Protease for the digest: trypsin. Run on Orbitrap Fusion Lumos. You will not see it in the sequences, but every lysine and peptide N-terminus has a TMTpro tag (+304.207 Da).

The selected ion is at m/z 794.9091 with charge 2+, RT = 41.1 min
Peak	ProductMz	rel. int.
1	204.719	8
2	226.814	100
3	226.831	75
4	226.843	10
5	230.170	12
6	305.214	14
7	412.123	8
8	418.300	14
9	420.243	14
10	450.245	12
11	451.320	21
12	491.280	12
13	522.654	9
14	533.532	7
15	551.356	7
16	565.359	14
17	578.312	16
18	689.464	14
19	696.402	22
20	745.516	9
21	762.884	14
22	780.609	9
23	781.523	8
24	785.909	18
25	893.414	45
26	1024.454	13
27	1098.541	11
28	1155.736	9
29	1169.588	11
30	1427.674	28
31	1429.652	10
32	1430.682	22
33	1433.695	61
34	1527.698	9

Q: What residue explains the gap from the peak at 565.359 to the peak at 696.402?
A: Subtraction gives 131.043, which matches the residue mass of methionine (M) (131.040).

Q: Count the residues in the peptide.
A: Residues: 9.

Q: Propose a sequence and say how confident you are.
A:
1) DASAEDMNK | near certain, 99%

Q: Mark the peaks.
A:
ion	m/z
b6	893.41
y3	696.40
y1	451.32
precursor-H2O(2+)	785.91
b3	578.31
cleaved tag	305.21
y2	565.36
b1	420.24
b7	1024.45
b2	491.28
y8	1169.59
y7	1098.54